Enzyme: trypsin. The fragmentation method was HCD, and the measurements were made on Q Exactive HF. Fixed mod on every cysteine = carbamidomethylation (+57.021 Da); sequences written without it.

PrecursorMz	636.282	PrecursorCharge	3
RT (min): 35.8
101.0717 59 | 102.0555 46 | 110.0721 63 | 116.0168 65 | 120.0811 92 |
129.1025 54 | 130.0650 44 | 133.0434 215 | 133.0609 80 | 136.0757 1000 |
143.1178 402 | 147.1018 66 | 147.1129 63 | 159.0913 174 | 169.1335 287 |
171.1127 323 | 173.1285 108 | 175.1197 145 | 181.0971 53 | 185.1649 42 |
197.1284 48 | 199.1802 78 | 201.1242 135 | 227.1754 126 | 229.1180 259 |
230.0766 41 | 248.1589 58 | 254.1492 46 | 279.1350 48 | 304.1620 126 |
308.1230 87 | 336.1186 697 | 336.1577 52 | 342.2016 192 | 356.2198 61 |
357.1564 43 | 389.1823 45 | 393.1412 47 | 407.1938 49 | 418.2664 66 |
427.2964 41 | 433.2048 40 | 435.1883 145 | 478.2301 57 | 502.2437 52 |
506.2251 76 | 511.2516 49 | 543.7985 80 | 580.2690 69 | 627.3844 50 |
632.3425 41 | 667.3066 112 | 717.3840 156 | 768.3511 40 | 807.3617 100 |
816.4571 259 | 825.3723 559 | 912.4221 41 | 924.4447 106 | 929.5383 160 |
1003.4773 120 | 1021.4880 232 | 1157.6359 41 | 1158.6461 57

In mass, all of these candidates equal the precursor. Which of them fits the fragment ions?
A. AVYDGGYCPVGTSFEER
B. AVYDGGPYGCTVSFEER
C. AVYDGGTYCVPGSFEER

A, which is AVYDGGYCPVGTSFEER.

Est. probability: 99%
Ions assigned:
- 175.1197: y(1)
- 304.1620: y(2)
- 433.2048: y(3)
- 580.2690: y(4)
- 667.3066: y(5)
- 768.3511: y(6)
- 825.3723: y(7)
- 924.4447: y(8)
- 1021.4880: y(9)
- 511.2516: y(9)++
- 171.1127: b(2)
- 506.2251: b(5)
- 807.3617: y(7)-H2O
- 1003.4773: y(9)-H2O
- 502.2437: y(9)-H2O++
- 143.1178: a(2)
- 478.2301: a(5)
- 169.1335: PV-CO internal
- 197.1284: PV internal
- 230.0766: DGG internal
- 254.1492: PVG internal
- 336.1186: YDG internal
- 336.1577: TSF internal
- 357.1564: CPV internal
- 393.1412: YDGG internal
- 435.1883: VYDG internal
- 102.0555: imm(E)
- 120.0811: imm(F)
- 133.0434: imm(C(cam))
- 136.0757: imm(Y)